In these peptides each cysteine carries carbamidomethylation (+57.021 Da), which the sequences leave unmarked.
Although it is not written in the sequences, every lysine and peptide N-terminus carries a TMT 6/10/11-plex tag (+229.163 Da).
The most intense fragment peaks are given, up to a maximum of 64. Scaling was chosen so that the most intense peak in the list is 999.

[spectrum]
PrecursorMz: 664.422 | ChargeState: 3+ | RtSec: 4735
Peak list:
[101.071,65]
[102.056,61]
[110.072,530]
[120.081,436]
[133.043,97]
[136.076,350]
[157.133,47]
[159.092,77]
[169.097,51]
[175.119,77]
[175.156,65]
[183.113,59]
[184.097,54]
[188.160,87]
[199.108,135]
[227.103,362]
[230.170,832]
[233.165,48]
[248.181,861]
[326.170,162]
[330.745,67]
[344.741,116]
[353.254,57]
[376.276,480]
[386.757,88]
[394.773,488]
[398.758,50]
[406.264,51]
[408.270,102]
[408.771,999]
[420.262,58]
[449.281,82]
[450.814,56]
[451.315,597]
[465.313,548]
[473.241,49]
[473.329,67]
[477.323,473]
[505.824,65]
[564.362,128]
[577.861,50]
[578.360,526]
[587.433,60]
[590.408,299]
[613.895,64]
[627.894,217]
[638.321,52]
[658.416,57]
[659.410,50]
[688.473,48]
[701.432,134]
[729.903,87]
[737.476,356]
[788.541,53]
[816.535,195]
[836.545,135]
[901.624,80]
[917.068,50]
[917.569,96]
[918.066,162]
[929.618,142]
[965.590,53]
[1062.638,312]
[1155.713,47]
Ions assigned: 101.071 -> immonium Q, 102.056 -> immonium E, 120.081 -> immonium F, 199.108 -> PE-CO internal, 227.103 -> PE internal, 230.170 -> whole tag, 326.170 -> PEV internal, 344.741 -> b2 2+, 376.276 -> y1, 408.771 -> b3 2+, 465.313 -> b4 2+, 473.241 -> PEVF internal, 477.323 -> y2, 578.360 -> b6 2+, 587.433 -> b1, 590.408 -> y3, 627.894 -> b7 2+, 658.416 -> precursor-H2O 3+, 688.473 -> b2, 701.432 -> b8 2+, 737.476 -> y4, 788.541 -> a3, 816.535 -> b3, 836.545 -> y5, 901.624 -> a4, 929.618 -> b4, 965.590 -> y6, 1062.638 -> y7, 1155.713 -> b6
Leading candidate: KTQIPEVFLTK 0.99
Mods: only the fixed ones; Chemical formula: C85[13C]12H162N17[15N]3O23; Calculated mass: 1990.2435 Da; Share of listed intensity explained: 60%; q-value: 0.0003; Source protein: Vitamin D-binding protein (GC, Q3MHN5); Taxon: Bos taurus; Precursor neutral mass: 1990.244 Da

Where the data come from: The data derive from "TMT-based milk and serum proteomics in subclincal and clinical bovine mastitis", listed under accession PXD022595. Sampled organism(s): Bos taurus. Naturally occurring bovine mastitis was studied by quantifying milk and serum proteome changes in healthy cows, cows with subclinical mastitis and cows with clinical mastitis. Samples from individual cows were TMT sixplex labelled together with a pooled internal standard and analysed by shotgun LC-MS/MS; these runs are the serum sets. Experimental condition: material: serum. The protease here was trypsin. Instrument = Q Exactive.